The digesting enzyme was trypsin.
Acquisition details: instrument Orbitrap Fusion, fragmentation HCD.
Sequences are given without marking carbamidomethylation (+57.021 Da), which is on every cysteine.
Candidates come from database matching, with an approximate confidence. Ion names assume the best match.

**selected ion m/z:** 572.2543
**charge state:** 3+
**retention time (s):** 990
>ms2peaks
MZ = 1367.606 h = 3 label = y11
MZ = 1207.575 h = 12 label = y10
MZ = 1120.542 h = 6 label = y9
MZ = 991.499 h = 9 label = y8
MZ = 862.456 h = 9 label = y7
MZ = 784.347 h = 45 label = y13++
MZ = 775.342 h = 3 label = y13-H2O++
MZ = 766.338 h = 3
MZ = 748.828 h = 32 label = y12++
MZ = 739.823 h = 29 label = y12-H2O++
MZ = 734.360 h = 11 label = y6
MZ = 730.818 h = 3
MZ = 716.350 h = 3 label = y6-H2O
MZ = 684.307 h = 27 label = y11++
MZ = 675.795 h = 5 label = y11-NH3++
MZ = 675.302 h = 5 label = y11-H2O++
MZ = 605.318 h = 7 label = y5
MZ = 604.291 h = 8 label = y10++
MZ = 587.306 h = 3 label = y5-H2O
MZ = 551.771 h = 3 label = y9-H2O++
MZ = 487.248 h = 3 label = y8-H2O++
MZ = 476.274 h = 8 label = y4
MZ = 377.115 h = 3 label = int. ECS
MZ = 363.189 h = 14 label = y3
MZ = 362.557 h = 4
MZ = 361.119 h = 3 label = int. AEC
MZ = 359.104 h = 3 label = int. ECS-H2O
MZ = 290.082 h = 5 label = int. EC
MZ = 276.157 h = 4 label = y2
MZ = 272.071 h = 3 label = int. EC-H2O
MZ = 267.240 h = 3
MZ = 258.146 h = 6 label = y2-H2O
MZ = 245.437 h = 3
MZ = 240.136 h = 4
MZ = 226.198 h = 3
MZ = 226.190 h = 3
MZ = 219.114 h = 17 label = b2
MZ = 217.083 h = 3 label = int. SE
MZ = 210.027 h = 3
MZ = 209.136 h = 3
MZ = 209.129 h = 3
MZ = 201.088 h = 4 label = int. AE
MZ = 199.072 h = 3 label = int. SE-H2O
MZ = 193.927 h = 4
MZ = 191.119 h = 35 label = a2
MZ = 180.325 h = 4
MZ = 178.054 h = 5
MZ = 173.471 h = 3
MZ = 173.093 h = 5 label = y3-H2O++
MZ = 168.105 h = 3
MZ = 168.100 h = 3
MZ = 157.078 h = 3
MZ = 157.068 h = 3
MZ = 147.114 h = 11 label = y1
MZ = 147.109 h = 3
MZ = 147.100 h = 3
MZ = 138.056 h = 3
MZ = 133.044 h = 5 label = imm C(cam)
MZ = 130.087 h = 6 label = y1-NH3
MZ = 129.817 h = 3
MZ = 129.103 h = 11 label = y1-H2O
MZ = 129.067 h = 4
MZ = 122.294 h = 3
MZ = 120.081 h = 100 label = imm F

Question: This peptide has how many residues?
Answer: It has 14 residues.

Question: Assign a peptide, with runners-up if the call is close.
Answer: FAECSEEKEELSEK (secure)

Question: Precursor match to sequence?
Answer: The theoretical value, m/z 572.2541, yields a relative error of +0.4 ppm.

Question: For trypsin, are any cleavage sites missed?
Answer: 1, located after K8.

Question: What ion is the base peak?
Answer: The peak at m/z 120.081 is imm F: the immonium ion of phenylalanine.

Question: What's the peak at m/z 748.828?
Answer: Peak m/z 748.828 -> y12++: the last 12 residues (ECSEEKEELSEK), charge 2+.